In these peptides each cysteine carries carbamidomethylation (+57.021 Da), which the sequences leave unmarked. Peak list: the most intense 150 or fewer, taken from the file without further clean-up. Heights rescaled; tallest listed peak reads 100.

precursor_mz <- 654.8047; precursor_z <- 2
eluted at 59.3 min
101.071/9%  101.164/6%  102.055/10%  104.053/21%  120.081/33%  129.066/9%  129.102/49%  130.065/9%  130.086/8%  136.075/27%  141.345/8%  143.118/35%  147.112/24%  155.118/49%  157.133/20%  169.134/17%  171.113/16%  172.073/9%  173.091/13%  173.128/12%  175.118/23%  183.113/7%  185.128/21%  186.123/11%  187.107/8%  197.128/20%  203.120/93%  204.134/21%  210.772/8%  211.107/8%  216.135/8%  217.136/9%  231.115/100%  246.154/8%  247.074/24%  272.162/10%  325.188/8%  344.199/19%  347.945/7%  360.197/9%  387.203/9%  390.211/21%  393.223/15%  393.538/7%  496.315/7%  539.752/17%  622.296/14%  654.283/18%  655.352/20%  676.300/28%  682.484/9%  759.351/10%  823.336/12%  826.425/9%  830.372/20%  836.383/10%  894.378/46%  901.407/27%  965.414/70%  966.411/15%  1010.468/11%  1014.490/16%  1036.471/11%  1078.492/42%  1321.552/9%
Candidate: VMLAAM[+15.9949]GNDWGK (99%)
Modified residues: oxidation on M6 | Elemental formula: C56H89N15O17S2 | Explained intensity: 57% | Cleavages seen: 8 of 11 | Measured neutral mass: 1307.595 Da | Order taken from the database: V1-M2, G7-D9
Assignments: y1 +K (147.11); y2 +G (204.13); y3 +W (390.21); y6 +GND (676.30); y7 +M[+15.9949] (823.34); y8 +A (894.38); y9 +A (965.41); y10 +L (1078.49); y10^2+ (539.75); b2 +VM (231.12); b3 +L (344.20); y1-18 (129.10); y1-17 (130.09); y2-18 (186.12); y2-17 (187.11); y8-64 (830.37); y9-64 (901.41); y10-64 (1014.49); a2 (203.12); internal-LA-28 (157.13); internal-GN (172.07); internal-LA (185.13); internal-MLAA (387.20); immonium M (104.05); y9 isotope (966.41)

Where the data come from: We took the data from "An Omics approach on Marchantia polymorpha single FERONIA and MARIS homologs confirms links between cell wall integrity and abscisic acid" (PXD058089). Species of origin: Marchantia polymorpha. Sample details: run type: fraction series; material: thallus with rhizoids; pooled conditions: Tak-1, Tak-2, Mpfer-1, Mpmri-1; extract: strong cation exchange fractionation; fraction: SCX fraction 6. Proteins were digested with trypsin. Peptides were fragmented with HCD and the spectra were recorded on Q Exactive Plus.